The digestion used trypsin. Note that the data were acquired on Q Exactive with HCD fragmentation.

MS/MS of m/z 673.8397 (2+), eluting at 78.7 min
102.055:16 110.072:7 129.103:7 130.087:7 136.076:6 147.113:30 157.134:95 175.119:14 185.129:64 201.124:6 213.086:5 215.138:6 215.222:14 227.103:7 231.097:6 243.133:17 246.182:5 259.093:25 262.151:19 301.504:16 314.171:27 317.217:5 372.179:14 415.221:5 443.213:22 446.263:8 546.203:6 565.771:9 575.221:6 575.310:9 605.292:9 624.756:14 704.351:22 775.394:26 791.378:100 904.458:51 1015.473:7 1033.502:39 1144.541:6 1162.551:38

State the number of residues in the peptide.
It has 12 residues.

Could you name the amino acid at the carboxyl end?
The residue is lysine (K).

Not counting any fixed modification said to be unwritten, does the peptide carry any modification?
No modification to report.

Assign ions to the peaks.
147.113: y1 +K | 246.182: y2 +V | 317.217: y3 +A | 446.263: y4 +E | 575.310: y5 +E | 704.351: y6 +E | 791.378: y7 +S | 904.458: y8 +I | 1033.502: y9 +E | 1162.551: y10 +E | 185.129: b2 +AL | 314.171: b3 +E | 443.213: b4 +E | 129.103: y1-18 | 130.087: y1-17 | 1144.541: y10-18 | 157.134: a2 | 415.221: a4 | 201.124: internal IS | 215.138: internal LE-28 | 231.097: internal EE-28 | 243.133: internal LE | 259.093: internal EE | 372.179: internal LEE | 102.055: imm(E)

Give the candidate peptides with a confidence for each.
ALEEISEEEAVK (prob. 99%)

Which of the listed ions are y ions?
y1, y2, y3, y4, y5, y6, y7, y8, y9 and y10.